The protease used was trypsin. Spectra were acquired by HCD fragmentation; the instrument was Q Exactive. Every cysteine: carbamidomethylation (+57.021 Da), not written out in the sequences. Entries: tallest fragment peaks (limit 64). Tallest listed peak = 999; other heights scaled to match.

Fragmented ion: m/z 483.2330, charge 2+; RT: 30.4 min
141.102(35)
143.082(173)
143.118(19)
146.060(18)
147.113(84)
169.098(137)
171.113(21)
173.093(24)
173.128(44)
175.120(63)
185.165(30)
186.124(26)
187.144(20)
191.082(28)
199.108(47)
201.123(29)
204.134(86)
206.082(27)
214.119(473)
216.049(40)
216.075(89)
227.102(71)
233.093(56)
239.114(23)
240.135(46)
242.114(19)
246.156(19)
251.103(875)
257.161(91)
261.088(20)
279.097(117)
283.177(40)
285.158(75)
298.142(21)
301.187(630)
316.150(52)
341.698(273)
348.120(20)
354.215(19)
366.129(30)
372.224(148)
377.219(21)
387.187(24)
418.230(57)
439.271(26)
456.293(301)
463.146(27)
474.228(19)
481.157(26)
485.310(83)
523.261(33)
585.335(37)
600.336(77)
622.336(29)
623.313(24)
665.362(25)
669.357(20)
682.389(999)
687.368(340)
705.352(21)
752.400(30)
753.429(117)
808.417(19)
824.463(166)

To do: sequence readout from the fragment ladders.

The precursor's neutral mass is 964.451 Da, given m/z 483.2330 and charge 2+.

y ladder (C-terminus first), start = water + proton (19.018):
y1 147.113: +128.095 = K
y2 204.134: +57.021 = G
y3 301.187: +97.053 = P
y4 372.224: +71.037 = A
y5 485.310: +113.086 = L/I
y6 600.336: +115.026 = D
y7 687.368: +87.032 = S
How far from the last y ion to MH+? 278.09 = possibly D + Y, or F + M, or M + M(+15.99)

b ions, from the N-terminus, starting at a proton (1.007):
b2 279.097: +278.090 = possibly D + Y, or F + M, or M + M(+15.99)
b3 366.129: +87.032 = S
b4 481.157: +115.028 = D

These steps get as far as [278.090 Da]SDLAPGK, leaving the gaps open. Each L may be isoleucine.

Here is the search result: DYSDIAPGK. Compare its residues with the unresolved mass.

278.090 Da is DY, whose residues add up to 278.090.
Its calculated mass is 964.450 Da, and the precursor gives 964.451.

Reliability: very strong
Ions assigned:
147.113,y1
204.134,y2
301.187,y3
372.224,y4
485.310,y5
600.336,y6
687.368,y7
279.097,b2
366.129,b3
481.157,b4
186.124,y2-H2O
283.177,y3-H2O
354.215,y4-H2O
669.357,y7-H2O
261.088,b2-H2O
348.120,b3-H2O
463.146,b4-H2O
251.103,a2
474.228,precursor-H2O++
298.142,int SDI-H2O
316.150,int SDI
387.187,int SDIA
Another precursor seems to contribute: AAAAPEPLAR/2 at m/z 483.77, with b2 143.082, y1 175.120, b3 214.119, y2 246.156, b4 285.158, y4 456.293, y5 585.335, y6 682.389, y7 753.429, y8 824.463